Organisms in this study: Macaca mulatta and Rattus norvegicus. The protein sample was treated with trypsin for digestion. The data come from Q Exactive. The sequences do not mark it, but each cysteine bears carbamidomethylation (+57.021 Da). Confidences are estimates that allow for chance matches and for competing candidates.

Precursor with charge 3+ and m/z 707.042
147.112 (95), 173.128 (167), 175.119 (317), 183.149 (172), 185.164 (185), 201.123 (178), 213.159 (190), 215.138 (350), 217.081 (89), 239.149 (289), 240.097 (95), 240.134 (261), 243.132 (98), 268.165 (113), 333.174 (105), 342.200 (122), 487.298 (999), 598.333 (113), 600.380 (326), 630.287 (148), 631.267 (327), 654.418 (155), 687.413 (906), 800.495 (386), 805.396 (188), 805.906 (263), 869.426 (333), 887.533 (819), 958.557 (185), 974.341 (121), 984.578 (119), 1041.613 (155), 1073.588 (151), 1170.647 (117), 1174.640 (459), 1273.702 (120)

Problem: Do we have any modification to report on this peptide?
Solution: No.

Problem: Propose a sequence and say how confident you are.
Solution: QKEFDPTVTDASLSLPSKR, probability 99%

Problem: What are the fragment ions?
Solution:
173.13: internal-TV-CO
175.12: y1
201.12: internal-TV
217.08: internal-TD
239.15: b2-H2O
240.13: b2-NH3
487.30: y4
600.38: y5
630.29: b5-H2O
631.27: b5-NH3
687.41: y6
800.50: y7
887.53: y8
958.56: y9
1073.59: y10
1174.64: y11
1273.70: y12

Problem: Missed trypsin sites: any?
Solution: 2, C-terminal to K2 and K18.

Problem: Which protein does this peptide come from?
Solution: Caldesmon 1 (CALD1, F7H4L5, Macaca mulatta), residues 118 to 136; the same sequence is also encoded elsewhere (other genes: 1).

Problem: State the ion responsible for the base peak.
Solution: m/z 487.298 is assigned as y4, that is, the last 4 residues (PSKR), charge 1+.